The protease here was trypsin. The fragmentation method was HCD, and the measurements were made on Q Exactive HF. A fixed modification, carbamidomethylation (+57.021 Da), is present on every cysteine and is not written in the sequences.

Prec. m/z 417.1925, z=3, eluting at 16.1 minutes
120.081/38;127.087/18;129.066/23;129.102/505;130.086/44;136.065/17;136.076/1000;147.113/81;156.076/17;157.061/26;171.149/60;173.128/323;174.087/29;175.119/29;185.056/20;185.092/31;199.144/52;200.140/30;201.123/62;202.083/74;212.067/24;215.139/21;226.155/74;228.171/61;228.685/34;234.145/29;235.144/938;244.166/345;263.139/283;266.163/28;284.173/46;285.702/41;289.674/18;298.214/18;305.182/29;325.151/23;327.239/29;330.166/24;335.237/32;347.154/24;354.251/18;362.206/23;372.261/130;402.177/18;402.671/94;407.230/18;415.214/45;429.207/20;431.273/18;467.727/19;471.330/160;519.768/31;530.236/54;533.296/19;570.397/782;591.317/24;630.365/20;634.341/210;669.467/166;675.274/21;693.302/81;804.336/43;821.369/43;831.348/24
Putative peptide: NSNIQYDMHK
Conf.: 0.99
Mods: none; Molecular formula: C52H80N16O18S; Precursor error: -0.0 ppm; Precursor neutral mass: 1248.556 Da; Stretches of unproven order: N1-S2
Peak assignments: [(129.102, "y1-H2O"), (130.086, "y1-NH3"), (136.076, "imm. Y"), (147.113, "y1"), (174.087, "a2"), (185.056, "b2-NH3"), (202.083, "b2"), (266.163, "y2-H2O"), (284.173, "y2"), (347.154, "y5 2+"), (402.177, "y6-H2O 2+"), (402.671, "y6-NH3 2+"), (415.214, "y3"), (429.207, "b4"), (467.727, "y7 2+"), (530.236, "y4"), (693.302, "y5"), (804.336, "y6-NH3"), (821.369, "y6")]